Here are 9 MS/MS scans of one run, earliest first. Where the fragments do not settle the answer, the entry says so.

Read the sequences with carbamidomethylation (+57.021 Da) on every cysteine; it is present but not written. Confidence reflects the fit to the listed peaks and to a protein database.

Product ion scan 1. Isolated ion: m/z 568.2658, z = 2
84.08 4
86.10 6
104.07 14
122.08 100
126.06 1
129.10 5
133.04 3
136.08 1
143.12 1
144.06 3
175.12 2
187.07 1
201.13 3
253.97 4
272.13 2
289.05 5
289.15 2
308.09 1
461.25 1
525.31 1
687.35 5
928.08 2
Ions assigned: none made
Hits: no reliable match

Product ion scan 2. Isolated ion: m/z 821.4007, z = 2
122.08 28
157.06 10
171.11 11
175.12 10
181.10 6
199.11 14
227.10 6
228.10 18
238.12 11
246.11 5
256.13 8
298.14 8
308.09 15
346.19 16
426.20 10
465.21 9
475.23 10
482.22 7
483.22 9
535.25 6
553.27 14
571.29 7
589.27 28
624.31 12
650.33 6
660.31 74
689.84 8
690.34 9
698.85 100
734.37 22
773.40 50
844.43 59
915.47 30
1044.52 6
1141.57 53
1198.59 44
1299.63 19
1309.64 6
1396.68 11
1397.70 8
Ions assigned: none made
Hits: unknown

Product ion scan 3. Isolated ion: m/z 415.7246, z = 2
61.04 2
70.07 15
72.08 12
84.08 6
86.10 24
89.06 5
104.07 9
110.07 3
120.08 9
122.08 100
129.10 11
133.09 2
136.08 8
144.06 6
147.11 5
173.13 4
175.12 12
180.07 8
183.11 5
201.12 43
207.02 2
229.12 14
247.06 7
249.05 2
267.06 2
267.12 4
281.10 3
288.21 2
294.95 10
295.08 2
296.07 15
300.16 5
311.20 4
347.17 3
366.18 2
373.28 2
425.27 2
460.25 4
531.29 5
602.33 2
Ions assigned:
y1 +R: 175.12
y3 +GD: 347.17
y4 +L: 460.25
y5 +A: 531.29
y6 +A: 602.33
b2 +DL: 229.12
b3 +A: 300.16
a2: 201.12
immonium L/I: 86.10
Hits:
- DLAALGDR (medium)

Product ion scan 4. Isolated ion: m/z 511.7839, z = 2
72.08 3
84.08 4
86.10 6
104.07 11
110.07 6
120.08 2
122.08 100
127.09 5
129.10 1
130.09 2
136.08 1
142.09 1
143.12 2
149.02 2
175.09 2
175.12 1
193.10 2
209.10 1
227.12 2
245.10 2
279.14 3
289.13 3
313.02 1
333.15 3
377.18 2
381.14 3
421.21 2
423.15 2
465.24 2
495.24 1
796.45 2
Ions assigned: none made
Hits: unassigned

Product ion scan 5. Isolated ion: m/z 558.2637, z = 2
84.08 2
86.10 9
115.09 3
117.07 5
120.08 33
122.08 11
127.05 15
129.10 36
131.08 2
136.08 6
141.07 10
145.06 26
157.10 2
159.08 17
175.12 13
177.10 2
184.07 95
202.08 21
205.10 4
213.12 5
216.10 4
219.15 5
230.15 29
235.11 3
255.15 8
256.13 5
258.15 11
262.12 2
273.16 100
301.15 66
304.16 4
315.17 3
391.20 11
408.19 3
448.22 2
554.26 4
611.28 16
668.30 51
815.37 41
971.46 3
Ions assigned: none made
Hits: not identified

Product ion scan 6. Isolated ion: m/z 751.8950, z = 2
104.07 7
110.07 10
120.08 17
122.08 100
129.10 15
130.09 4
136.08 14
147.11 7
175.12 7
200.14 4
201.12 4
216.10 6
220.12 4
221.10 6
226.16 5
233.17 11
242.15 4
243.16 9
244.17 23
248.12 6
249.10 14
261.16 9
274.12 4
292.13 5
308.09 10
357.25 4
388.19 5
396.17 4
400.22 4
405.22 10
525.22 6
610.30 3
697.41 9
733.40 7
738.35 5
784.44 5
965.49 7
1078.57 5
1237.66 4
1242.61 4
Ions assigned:
y1 +K: 147.11
y2 +P: 244.17
y3 +L: 357.25
y10: 1237.66
y1-H2O: 129.10
y1-NH3: 130.09
y2-H2O: 226.16
b2-H2O: 248.12
b2-NH3: 249.10
b3-NH3: 396.17
b4-NH3: 525.22
immonium H: 110.07
immonium F: 120.08
immonium Y: 136.08
Hits:
- QHFEVNEYVLPK (medium)

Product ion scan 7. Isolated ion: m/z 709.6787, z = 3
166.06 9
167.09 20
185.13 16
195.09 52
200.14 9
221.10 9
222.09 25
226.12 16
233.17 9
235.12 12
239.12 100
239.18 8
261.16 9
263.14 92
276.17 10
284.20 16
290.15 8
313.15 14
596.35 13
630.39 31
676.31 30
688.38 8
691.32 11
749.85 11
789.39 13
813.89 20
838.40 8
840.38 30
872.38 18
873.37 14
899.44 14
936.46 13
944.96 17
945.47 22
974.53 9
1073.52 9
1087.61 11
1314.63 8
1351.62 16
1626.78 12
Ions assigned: none made
Hits: none found

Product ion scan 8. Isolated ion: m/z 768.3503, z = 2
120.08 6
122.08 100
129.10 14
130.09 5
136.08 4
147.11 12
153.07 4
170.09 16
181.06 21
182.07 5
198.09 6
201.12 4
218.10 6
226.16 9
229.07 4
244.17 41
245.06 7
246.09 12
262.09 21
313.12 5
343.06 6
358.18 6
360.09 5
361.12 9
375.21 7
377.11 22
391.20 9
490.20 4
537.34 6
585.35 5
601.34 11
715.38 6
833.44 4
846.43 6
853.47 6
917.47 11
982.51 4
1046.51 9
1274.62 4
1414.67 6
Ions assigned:
y1 +K: 147.11
y2 +P: 244.17
y11: 1274.62
b2 +CT: 262.09
y1-H2O: 129.10
y1-NH3: 130.09
y2-H2O: 226.16
Hits:
- CTGNELSIEQCPK (medium)

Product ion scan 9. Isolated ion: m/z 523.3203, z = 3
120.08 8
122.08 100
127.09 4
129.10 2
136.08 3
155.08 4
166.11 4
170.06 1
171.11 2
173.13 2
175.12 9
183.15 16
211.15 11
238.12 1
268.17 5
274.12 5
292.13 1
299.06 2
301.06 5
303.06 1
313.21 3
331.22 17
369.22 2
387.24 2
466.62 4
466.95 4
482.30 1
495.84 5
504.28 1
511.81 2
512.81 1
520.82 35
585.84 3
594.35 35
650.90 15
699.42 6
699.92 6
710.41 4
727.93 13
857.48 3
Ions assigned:
y1 +R: 175.12
y2 +R: 331.22
y2^2: 166.11
y9^2: 520.82
y10^2 +F: 594.35
y11^2 +L: 650.90
y12^2 +P: 699.42
y12^3: 466.62
y13^2 +G: 727.93
b2 +LG: 171.11
b3 +P: 268.17
y2-H2O: 313.21
y9-H2O^2: 511.81
y10-NH3^2: 585.84
GP-CO internal: 127.09
GP internal: 155.08
PL-CO internal: 183.15
PL internal: 211.15
PSAL internal: 369.22
PSALL internal: 482.30
immonium F: 120.08
y12^3 13C: 466.95
y12^2 13C: 699.92
Hits:
- LGPLFPSALLIDRR (high)
Elemental formula: C73H122N20O18; Monoisotopic mass: 1566.9246 Da; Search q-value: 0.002; Order not shown by the fragments: P6-D12

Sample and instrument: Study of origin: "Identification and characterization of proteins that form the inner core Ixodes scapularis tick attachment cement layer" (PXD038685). Species listed for the study: Ixodes scapularis and Oryctolagus cuniculus. Experimental condition: extract: urea protein extract, trypsin digest. The digestion used trypsin. The data come from Q Exactive HF.